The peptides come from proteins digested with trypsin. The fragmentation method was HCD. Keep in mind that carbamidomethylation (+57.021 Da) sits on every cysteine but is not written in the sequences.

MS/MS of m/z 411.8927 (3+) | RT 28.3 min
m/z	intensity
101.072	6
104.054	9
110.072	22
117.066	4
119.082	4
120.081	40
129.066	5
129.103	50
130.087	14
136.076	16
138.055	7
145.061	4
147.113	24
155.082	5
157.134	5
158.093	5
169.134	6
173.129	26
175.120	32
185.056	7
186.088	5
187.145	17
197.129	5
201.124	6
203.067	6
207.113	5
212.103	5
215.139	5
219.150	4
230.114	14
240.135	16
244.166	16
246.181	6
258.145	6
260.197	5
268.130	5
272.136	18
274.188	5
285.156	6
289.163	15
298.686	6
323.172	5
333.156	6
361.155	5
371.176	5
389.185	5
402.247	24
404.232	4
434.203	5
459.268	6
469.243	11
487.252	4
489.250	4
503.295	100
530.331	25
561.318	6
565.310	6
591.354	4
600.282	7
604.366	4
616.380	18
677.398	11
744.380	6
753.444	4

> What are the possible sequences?
#1 EKTQMITINR (confident, 99%)

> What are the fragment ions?
101.07: Imm-Q
104.05: Imm-M
158.09: y(1)-NH3
175.12: y(1)
240.14: b(2)-H2O
258.15: b(2)
272.14: y(2)-NH3
289.16: y(2)
361.16: int. TQM
402.25: y(3)
459.27: int. MITI
469.24: b(4)-H2O
487.25: b(4)
489.25: int. KTQM
503.30: y(4)
600.28: b(5)-H2O
616.38: y(5)

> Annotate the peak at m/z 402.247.
What appears at m/z 402.247 is y(3), namely the last 3 residues (INR), charge 1+.

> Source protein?
Cell division cycle and apoptosis regulator protein 1 (CCAR1, Q8IX12, Homo sapiens), residues 914 to 923.

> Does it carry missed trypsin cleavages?
1; cleavage was missed after K2.

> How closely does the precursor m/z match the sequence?
The deviation from the calculated m/z of 411.8922 is +1.3 ppm.